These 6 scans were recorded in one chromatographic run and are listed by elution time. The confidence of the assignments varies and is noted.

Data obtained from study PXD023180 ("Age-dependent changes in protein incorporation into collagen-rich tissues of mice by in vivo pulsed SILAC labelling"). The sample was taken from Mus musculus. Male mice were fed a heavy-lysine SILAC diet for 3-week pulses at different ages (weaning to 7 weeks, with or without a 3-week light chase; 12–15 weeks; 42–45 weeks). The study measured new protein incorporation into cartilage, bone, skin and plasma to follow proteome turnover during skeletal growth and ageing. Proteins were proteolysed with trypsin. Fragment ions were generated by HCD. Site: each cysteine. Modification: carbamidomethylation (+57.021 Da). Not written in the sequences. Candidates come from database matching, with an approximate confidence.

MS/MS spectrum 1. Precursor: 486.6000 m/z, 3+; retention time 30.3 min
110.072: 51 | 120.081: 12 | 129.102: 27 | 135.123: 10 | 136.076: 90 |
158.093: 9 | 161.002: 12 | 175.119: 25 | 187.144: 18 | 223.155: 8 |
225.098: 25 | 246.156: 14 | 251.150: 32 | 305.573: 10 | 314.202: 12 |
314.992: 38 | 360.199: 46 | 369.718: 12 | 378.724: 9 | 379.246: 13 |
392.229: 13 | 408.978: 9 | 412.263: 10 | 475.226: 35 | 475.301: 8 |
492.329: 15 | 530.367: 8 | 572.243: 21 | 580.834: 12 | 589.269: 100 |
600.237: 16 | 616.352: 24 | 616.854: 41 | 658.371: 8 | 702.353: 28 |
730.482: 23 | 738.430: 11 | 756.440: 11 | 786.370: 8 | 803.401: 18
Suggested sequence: KIHLYTLNDNAR (confidence 0.99)
Modified residues: none
Precursor mass error: -0.3 ppm
Peptide ends: one end was not made by the enzyme
Explained peaks:
- 110.072: imm. H
- 136.076: imm. Y
- 158.093: y1-NH3
- 175.119: y1
- 223.155: int. IH-CO
- 246.156: y2
- 251.150: int. IH
- 360.199: y3
- 369.718: b6-H2O 2+
- 378.724: b6 2+
- 379.246: b3
- 475.226: y4
- 475.301: b4-NH3
- 492.329: b4
- 572.243: y5-NH3
- 589.269: y5
- 702.353: y6
- 738.430: b6-H2O
- 756.440: b6
- 786.370: y7-NH3
- 803.401: y7

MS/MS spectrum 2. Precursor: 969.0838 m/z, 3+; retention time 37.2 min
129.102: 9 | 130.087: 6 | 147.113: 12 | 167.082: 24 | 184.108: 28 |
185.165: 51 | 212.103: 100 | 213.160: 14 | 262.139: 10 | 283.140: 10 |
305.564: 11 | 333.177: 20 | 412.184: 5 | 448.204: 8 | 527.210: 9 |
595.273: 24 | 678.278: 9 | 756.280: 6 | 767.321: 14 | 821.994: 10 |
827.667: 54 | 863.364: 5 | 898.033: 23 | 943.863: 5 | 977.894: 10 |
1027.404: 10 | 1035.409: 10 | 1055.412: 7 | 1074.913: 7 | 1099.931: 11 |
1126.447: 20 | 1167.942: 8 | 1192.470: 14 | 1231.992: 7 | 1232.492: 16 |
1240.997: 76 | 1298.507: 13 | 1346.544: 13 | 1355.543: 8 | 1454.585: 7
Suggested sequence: LVPNPGQEDNDRDGVGDACQGDFDADK as its M+1 isotope (confidence 0.99)
Modified residues: only the fixed ones
Explained peaks:
- 129.102: y1-H2O
- 130.087: y1-NH3
- 147.113: y1
- 184.108: int. PN-CO
- 185.165: a2
- 212.103: int. PN
- 213.160: b2
- 262.139: y2
- 283.140: int. PGQ
- 333.177: y3
- 412.184: int. PGQE
- 448.204: y4
- 527.210: int. PGQED
- 595.273: y5
- 767.321: y7
- 863.364: y16 2+
- 898.033: y25 3+
- 977.894: y18 2+
- 1035.409: y19 2+
- 1055.412: y9
- 1099.931: y20 2+
- 1126.447: y10
- 1192.470: y22 2+
- 1231.992: y23-H2O 2+
- 1232.492: y23-NH3 2+
- 1240.997: y23 2+
- 1298.507: y12
- 1346.544: y25 2+
- 1454.585: y14

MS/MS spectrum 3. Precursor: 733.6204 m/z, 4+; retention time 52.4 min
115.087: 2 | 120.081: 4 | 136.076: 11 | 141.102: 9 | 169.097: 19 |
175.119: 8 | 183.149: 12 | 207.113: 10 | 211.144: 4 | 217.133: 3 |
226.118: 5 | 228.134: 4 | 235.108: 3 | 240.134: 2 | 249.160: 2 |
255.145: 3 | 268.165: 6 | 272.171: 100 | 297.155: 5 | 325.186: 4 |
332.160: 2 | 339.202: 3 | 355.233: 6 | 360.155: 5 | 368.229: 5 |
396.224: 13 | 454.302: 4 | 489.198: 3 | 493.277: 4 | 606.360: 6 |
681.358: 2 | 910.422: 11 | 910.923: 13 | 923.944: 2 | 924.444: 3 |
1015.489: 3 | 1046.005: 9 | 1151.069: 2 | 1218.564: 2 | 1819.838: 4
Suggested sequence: AYPAVGAPIPFDEILYNRQQHYDPR as its M+1 isotope (confidence 0.90)
Modified residues: none
Explained peaks:
- 120.081: imm. F
- 136.076: imm. Y
- 141.102: int. PA-CO
- 169.097: int. PA
- 175.119: y1
- 183.149: int. PI-CO
- 207.113: a2
- 211.144: int. PI
- 226.118: int. GAP
- 228.134: int. AVG
- 235.108: b2
- 255.145: y2-NH3
- 268.165: int. PAV
- 272.171: y2
- 325.186: int. PAVG
- 332.160: b3
- 339.202: int. GAPI
- 360.155: int. PFD
- 396.224: int. PAVGA
- 489.198: int. PFDE
- 493.277: int. PAVGAP
- 923.944: y14 2+
- 924.444: y14 2+ isotope
- 1046.005: y16 2+
- 1151.069: y18 2+

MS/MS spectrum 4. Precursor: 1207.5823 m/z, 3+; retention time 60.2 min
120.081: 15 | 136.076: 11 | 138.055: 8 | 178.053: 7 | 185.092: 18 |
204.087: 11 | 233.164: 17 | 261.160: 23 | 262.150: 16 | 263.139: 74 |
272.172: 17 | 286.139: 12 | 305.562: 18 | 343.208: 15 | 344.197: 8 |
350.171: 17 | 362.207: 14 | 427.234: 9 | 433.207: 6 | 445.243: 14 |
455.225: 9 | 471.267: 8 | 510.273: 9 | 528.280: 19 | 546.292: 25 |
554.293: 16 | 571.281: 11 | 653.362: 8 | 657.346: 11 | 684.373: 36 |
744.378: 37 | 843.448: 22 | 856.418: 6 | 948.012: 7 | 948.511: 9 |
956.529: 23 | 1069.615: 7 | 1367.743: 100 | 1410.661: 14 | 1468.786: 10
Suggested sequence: VPAGSAAVFPCMASGYPTPAITWSKVDGDLPPDSR as its M+3 isotope (confidence 0.60)
Explained peaks:
- 120.081: imm. F
- 136.076: imm. Y
- 262.150: y2
- 554.293: b7
- 571.281: y5
- 653.362: b8
- 684.373: y6
- 856.418: y8

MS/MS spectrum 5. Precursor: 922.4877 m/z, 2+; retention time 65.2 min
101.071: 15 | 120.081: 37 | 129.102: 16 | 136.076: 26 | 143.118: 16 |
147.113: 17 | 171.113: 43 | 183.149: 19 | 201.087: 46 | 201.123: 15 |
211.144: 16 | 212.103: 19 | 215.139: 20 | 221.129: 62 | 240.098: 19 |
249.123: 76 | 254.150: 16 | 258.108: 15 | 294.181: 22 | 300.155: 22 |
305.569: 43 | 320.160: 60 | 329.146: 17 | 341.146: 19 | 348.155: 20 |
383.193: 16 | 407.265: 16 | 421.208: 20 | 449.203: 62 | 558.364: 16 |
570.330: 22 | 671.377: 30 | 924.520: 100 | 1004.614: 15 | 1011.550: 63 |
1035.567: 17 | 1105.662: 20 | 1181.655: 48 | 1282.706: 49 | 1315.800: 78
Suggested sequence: TFAEITGLSPGVTYLFK (confidence 0.90)
Modified residues: none
Precursor mass error: -8.6 ppm
Peptide ends: one end was not made by the enzyme
Explained peaks:
- 120.081: imm. F
- 129.102: y1-H2O
- 136.076: imm. Y
- 143.118: int. GL-CO
- 147.113: y1
- 171.113: int. GL
- 201.087: int. AE
- 201.123: int. LS
- 215.139: int. IT
- 221.129: a2
- 249.123: b2
- 254.150: int. PGV
- 294.181: y2
- 320.160: b3
- 348.155: int. FAE
- 407.265: y3
- 421.208: a4
- 449.203: b4
- 570.330: y4
- 671.377: y5
- 924.520: y8
- 1011.550: y9
- 1181.655: y11
- 1282.706: y12

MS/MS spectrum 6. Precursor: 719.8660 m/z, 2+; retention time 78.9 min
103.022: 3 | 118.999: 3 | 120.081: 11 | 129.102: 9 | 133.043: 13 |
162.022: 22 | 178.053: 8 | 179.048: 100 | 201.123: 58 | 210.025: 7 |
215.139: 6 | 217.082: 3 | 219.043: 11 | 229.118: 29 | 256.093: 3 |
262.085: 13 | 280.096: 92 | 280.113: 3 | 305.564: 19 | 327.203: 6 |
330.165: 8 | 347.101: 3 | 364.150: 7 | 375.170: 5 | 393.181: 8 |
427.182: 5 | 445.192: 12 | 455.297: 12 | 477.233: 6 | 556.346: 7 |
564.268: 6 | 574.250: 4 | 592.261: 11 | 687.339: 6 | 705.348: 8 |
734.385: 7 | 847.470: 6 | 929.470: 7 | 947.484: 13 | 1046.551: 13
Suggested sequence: DLTDFLKNVLTC (confidence 0.99)
Modified residues: only the fixed ones
Precursor mass error: +0.1 ppm
Peptide ends: one end was not made by the enzyme
Explained peaks:
- 120.081: imm. F
- 133.043: imm. C(cam)
- 179.048: y1
- 201.123: a2
- 215.139: int. LT
- 217.082: int. TD
- 229.118: b2
- 262.085: y2-H2O
- 280.096: y2
- 327.203: int. NVL
- 330.165: b3
- 364.150: int. TDF
- 375.170: y3-H2O
- 393.181: y3
- 427.182: b4-H2O
- 445.192: b4
- 455.297: int. LKNV
- 477.233: int. LTDF
- 564.268: a5
- 574.250: b5-H2O
- 592.261: b5
- 687.339: b6-H2O
- 705.348: b6
- 734.385: y6
- 847.470: y7
- 929.470: b8-H2O
- 947.484: b8
- 1046.551: b9